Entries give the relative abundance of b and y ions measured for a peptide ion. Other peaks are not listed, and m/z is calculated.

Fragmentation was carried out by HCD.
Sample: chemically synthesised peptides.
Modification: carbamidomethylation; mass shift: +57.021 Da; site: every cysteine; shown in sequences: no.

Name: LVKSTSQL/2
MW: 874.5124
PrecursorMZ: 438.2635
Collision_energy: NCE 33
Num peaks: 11
132.102 84 y1
213.160 42 b2
260.160 12 y2
341.255 5 b3
347.193 6 y3
428.287 11 b4
529.334 5 b5
616.366 17 b6
663.367 100 y6
744.425 13 b7
762.436 30 y7

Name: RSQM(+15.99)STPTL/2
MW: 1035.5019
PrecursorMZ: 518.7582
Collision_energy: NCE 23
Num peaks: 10
132.102 6 y1
233.150 2 y2
330.202 69 y3
354.161 3 b6^2
402.687 2 b7^2
431.250 2 y4
453.211 13 b8^2
606.266 3 b5
707.314 100 b6
905.415 12 b8

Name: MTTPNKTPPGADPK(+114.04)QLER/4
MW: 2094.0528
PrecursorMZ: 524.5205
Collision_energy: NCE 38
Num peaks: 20
175.119 29 y1
233.095 13 b2
304.162 16 y2
394.225 3 y5^2
417.246 26 y3
442.751 100 y6^2
500.265 4 y7^2
545.304 58 y4
564.294 4 y9^2
612.820 27 y10^2
661.347 34 y11^2
673.334 6 b6
774.381 9 b7
787.442 20 y5
884.495 91 y6
999.522 8 y7
1070.559 4 y8
1127.580 11 y9
1224.633 10 y10
1321.686 5 y11

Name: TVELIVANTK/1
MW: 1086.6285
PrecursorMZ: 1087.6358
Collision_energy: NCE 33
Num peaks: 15
147.113 4 y1
201.123 21 b2
248.160 7 y2
330.166 69 b3
362.203 26 y3
433.241 56 y4
443.250 100 b4
532.309 50 y5
556.334 41 b5
645.393 15 y6
655.403 16 b6
726.440 8 b7
758.477 9 y7
887.520 7 y8
941.530 4 b9

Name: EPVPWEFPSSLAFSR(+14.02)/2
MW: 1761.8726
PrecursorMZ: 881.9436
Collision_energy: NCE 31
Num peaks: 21
189.135 2 y1
227.103 6 b2
276.167 1 y2
326.171 4 b3
423.235 4 y3
439.740 2 y8^2
494.272 4 y4
513.274 3 y9^2
607.356 2 y5
694.388 3 y6
719.362 48 y12^2
738.346 2 b6
768.896 4 y13^2
781.420 5 y7
878.473 100 y8
885.414 1 b7
1025.542 55 y9
1154.584 42 y10
1340.652 12 b12
1437.716 48 y12
1536.785 2 y13

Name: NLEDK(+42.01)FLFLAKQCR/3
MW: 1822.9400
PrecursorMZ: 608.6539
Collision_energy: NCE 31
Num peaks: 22
175.119 6 y1
228.134 32 b2
296.155 3 y4^2
331.674 6 y5^2
335.150 9 y2
357.177 10 b3
388.216 8 y6^2
461.750 16 y7^2
463.208 30 y3
472.204 1 b4
518.292 21 y8^2
591.303 34 y4
591.826 30 y9^2
662.340 58 y5
676.879 35 y10^2
734.392 55 y11^2
775.424 45 y6
798.914 100 y12^2
855.456 4 y13^2
922.493 62 y7
1035.577 34 y8
1182.645 20 y9

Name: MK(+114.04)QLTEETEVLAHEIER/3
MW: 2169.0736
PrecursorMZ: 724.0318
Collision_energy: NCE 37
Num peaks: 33
175.119 32 y1
304.162 8 y2
342.177 20 y5^2
374.186 16 b2
377.696 8 y6^2
417.246 23 y3
434.238 10 y7^2
483.772 4 y8^2
502.244 20 b3
538.258 2 b8^2
546.288 35 y4
548.293 4 y9^2
598.817 5 y10^2
615.328 6 b4
663.338 8 y11^2
683.347 62 y5
716.376 7 b5
727.860 3 y12^2
754.384 100 y6
778.384 8 y13^2
834.926 4 y14^2
845.419 7 b6
867.468 92 y7
898.955 4 y15^2
966.537 37 y8
974.461 4 b7
1075.509 3 b8
1095.579 28 y9
1196.627 29 y10
1204.551 5 b9
1325.670 16 y11
1454.712 10 y12
1555.760 13 y13

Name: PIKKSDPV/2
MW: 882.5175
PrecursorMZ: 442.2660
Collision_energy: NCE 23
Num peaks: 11
118.086 6 y1
211.144 26 b2
215.139 100 y2
335.200 13 b6^2
339.239 6 b3
383.727 25 b7^2
393.740 8 y7^2
545.293 7 y5
669.393 90 b6
673.388 94 y6
786.472 28 y7

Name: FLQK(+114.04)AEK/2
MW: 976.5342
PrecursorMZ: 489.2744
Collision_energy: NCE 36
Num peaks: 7
147.113 89 y1
261.160 42 b2
276.155 48 y2
347.193 59 y3
589.330 85 y4
717.389 100 y5
830.473 64 y6